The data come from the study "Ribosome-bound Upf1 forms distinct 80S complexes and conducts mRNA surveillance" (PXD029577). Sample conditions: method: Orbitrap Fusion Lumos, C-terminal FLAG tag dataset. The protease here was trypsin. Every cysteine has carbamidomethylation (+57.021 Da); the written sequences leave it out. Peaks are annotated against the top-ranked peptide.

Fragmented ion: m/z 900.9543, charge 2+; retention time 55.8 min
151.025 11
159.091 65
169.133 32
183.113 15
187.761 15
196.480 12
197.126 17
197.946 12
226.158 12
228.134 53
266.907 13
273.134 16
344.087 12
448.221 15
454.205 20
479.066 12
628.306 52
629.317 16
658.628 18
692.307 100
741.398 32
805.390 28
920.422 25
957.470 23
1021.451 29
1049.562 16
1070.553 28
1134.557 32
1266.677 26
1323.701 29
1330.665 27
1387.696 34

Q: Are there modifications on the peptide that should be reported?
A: Yes, specifically oxidation on M12.

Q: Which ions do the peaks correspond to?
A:
ion	m/z
y3	448.221
y5	692.307
y6	805.390
y7	920.422
y8	1021.451
y9	1134.557
y11	1330.665
y12	1387.696
b2	228.134
y5-CH4SO	628.306
y6-CH4SO	741.398
y8-CH4SO	957.470
y9-CH4SO	1070.553
y11-CH4SO	1266.677
y12-CH4SO	1323.701
b4-NH3	454.205
immonium W	159.091

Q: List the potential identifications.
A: INWGPVLTDLPM(+15.99)WDK (confidence 99%)

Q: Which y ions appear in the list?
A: y3, y5, y6, y7, y8, y9, y11 and y12.

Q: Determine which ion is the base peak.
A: m/z 692.307 is assigned as y5, that is, the last 5 residues (PMWDK), charge 1+.